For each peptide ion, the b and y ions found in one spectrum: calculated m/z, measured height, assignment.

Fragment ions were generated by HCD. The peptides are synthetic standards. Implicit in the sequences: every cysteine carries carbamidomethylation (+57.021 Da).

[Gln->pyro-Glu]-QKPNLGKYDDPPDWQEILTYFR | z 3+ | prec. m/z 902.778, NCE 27
175.119 2 y1
240.134 10 b2
322.187 3 y2
451.230 1 b4
485.251 6 y3
514.264 3 b9^2
535.287 1 y8^2
564.314 7 b5
571.777 9 b10^2
586.298 15 y4
620.304 5 b11^2
621.336 2 b6
628.327 2 y9^2
668.830 4 b12^2
699.382 20 y5
726.344 14 b13^2
734.367 6 y11^2
749.430 3 b7
782.893 100 y12^2
812.466 16 y6
819.383 9 b14^2
840.407 3 y13^2
883.413 10 b15^2
912.494 2 b8
941.509 23 y7
947.934 12 b16^2
979.452 1 y15^2
1004.476 6 b17^2
1027.521 6 b9
1061.018 3 b18^2
1069.568 13 y8
1072.010 5 y17^2
1128.552 2 y18^2
1142.548 37 b10
1234.100 5 y20^2
1239.600 3 b11
1255.647 8 y9
1370.674 4 y10
1451.680 3 b13
1467.727 6 y11
1564.779 5 y12
1637.759 1 b14

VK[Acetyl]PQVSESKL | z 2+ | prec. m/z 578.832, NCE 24
270.181 64 b2
347.229 2 y3
444.245 14 y8^2
513.285 2 b9^2
529.298 6 y9^2
563.304 3 y5
594.361 1 b5
662.372 1 y6
887.483 100 y8
897.468 2 b8
1025.563 1 b9

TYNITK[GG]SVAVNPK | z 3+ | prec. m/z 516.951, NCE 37
147.113 25 y1
229.142 2 y4^2
244.166 100 y2
265.118 34 b2
358.208 46 y3
379.161 30 b3
457.277 24 y4
478.780 5 y8^2
492.245 7 b4
528.314 74 y5
529.304 27 y9^2
585.846 3 y10^2
593.293 4 b5
627.382 25 y6
714.414 52 y7
724.399 2 y12^2
956.552 8 y8
1057.600 10 y9

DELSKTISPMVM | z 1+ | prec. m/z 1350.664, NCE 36
245.077 91 b2
249.127 8 y2
358.161 75 b3
380.167 3 y3
445.193 71 b4
477.220 25 y4
564.252 12 y5
573.288 27 b5
674.336 100 b6
778.384 1 y7
787.420 24 b7
874.452 30 b8
906.479 7 y8
971.504 3 b9
993.511 4 y9
1102.545 3 b10
1106.595 2 y10
1201.613 6 b11
1235.637 1 y11

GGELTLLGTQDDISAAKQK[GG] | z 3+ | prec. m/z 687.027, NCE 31
115.050 19 b2
131.081 4 y1^2
244.093 55 b3
261.156 20 y1
357.177 18 b4
373.711 4 y6^2
389.214 19 y2
458.225 19 b5
517.309 31 y3
571.309 19 b6
588.346 42 y4
609.310 7 y10^2
659.383 36 y5
659.833 9 y11^2
684.393 11 b7
688.344 30 y12^2
741.414 2 b8
744.886 34 y13^2
746.416 100 y6
801.428 16 y14^2
842.462 3 b9
851.952 13 y15^2
859.500 15 y7
899.963 11 b18^2
908.494 4 y16^2
974.527 13 y8
1089.553 18 y9
1200.574 8 b12
1217.612 3 y10
1318.660 2 y11
1375.681 7 y12
1488.765 2 y13